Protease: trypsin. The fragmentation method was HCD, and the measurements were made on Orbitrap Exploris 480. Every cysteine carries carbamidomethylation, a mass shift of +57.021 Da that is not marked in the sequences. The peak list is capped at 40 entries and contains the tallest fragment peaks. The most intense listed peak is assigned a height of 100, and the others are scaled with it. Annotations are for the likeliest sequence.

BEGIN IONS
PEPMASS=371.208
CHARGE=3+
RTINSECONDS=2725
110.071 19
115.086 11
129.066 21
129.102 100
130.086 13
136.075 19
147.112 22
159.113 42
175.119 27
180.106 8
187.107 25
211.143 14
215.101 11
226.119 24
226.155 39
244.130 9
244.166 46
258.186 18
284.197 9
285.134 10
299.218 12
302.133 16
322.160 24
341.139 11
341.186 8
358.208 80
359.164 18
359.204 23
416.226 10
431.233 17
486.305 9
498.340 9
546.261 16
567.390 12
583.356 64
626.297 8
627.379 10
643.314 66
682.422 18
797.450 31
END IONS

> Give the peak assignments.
{"y(1) +K": 147.112, "y(3) +PN": 358.208, "y(4) +K": 486.305, "y(5) +P": 583.356, "y(6) +V": 682.422, "y(7) +D": 797.450, "b(2) +AG": 129.066, "y(1)-H2O": 129.102, "y(1)-NH3": 130.086, "y(2)-NH3": 244.130, "int SVD": 302.133}

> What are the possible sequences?
AGSVDVPKPNK (very strong)

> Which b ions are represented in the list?
b2.